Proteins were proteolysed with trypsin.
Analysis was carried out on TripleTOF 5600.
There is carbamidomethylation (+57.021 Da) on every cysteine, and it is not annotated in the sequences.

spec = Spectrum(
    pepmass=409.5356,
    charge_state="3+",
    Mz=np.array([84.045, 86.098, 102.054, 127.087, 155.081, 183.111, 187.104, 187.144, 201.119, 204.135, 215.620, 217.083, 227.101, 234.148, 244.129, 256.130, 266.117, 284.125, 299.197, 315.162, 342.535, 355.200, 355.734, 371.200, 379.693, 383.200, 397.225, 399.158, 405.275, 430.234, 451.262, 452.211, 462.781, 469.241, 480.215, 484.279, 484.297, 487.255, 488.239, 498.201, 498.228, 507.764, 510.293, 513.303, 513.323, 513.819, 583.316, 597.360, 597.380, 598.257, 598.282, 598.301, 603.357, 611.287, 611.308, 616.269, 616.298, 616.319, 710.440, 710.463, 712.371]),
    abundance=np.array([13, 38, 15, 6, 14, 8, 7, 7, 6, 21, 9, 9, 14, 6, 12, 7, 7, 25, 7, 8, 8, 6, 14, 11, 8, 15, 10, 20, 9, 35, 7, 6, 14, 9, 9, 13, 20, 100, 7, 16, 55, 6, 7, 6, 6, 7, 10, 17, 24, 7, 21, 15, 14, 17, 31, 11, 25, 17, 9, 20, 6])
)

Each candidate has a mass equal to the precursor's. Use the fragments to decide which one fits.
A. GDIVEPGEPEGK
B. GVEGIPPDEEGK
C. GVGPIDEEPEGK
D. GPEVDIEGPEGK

(D)
b and y ion matches: 5 for A, 1 for B, 3 for C and 11 for D.

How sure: 99%
Peak assignments: imm(E-H2O) (84.045), imm(L/I) (86.098), a2 (127.087), b2 (155.081), y2 (204.135), y4²⁺ (215.620), y5²⁺ (244.129), a3 (256.130), b3-H2O (266.117), b3 (284.125), a4 (355.200), b4 (383.200), y4 (430.234), y5-H2O (469.241), b5-H2O (480.215), y5 (487.255), b5 (498.228), a6 (583.316), y6-H2O (598.282), b6 (611.308), y6 (616.298)